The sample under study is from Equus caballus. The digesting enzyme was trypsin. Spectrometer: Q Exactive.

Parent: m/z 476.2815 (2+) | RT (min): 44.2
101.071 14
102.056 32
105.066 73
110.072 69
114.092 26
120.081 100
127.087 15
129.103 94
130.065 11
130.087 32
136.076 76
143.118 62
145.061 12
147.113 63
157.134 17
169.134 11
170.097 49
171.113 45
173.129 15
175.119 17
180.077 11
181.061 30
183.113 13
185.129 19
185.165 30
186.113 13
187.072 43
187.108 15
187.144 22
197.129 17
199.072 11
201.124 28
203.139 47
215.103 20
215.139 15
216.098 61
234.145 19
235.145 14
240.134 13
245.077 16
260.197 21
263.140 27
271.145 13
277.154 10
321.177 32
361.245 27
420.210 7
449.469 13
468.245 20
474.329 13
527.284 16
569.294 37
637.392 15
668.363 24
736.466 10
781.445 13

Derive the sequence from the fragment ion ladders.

The precursor sits at m/z 476.2815 with charge 2+, so the neutral mass is 950.548 Da.

We read the y series from the C-terminus, starting from water plus a proton (19.018):
y1 147.113: +128.095 = K
y2 234.145: +87.032 = S
y3 321.177: +87.032 = S
y4 468.245: +147.068 = F
y5 569.294: +101.049 = T
y6 668.363: +99.069 = V
y7 781.445: +113.082 = L/I
MH+ minus the last y ion: 170.11 = a mass that would fit A + V, or G + L/I

Sequence with mass gaps: (170.11 Da)LVTFSSK. I and L are not distinguished.

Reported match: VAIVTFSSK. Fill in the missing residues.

The gap of 170.11 is VA, calculated 170.106.
The whole peptide comes to 950.544 Da, against 950.548 measured.

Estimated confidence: 99%
Marked peaks:
m/z 120.081: immonium F
m/z 129.103: y1-H2O
m/z 130.087: y1-NH3
m/z 143.118: a2
m/z 147.113: y1
m/z 171.113: b2
m/z 234.145: y2
m/z 321.177: y3
m/z 468.245: y4
m/z 569.294: y5
m/z 668.363: y6
m/z 781.445: y7